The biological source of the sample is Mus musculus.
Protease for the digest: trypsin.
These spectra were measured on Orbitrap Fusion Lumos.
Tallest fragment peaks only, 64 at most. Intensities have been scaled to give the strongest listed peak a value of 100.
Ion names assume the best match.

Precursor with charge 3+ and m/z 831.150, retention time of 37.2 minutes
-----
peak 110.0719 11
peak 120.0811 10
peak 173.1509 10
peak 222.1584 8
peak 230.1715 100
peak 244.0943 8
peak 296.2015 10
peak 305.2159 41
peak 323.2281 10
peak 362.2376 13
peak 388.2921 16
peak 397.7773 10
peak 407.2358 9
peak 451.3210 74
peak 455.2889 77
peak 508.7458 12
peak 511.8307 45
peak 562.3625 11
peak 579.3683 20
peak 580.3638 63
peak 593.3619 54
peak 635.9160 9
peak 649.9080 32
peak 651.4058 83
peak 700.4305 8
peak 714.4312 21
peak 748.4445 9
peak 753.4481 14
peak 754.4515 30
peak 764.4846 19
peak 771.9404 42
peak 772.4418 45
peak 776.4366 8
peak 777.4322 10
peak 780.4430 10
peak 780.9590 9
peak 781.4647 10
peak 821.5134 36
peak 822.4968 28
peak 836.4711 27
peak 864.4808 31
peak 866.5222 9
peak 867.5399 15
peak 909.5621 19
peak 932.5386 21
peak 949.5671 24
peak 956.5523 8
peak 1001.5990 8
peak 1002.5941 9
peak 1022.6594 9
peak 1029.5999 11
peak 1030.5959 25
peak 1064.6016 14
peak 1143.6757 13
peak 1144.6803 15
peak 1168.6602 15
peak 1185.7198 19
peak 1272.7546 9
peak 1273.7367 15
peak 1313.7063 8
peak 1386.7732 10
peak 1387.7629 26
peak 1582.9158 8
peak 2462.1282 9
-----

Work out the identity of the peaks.
y1 +K[+304.2071] 451.32 | y2 +E 580.36 | y3 +A 651.41 | y4 +L 764.48 | y5 +G 821.51 | y6 +Q 949.57 | y7 +D 1064.60 | b1 +[+304.2071]-G 362.24 | b2^2 +K[+304.2071] 397.78 | b3 +D 909.56 | b3^2 455.29 | b4 +L 1022.66 | b4^2 511.83 | b5 +Y 1185.72 | b5^2 593.36 | b6^2 +L 649.91 | b7^2 +E 714.43 | b8^2 +D 771.94 | b10^2 +QG 864.48 | b12^2 +LA 956.55 | y2-18 562.36 | y6-17 932.54 | internal DQ 244.09 | intact tag 305.22 | b8^2+i 772.44

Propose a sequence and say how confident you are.
[+304.2071]-GK[+304.2071]DLYLEDQGLAEK[+304.2071] - 0.99

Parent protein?
Microtubule-associated protein 1A (Map1a, Q9QYR6), residues 1417 to 1430.

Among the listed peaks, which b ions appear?
b1, b2, b3, b4, b5, b6, b7, b8, b10 and b12.

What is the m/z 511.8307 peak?
m/z 511.8307 is b4^2: the first 4 residues (GKDL), charge 2+.

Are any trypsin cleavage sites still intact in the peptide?
1, after K2.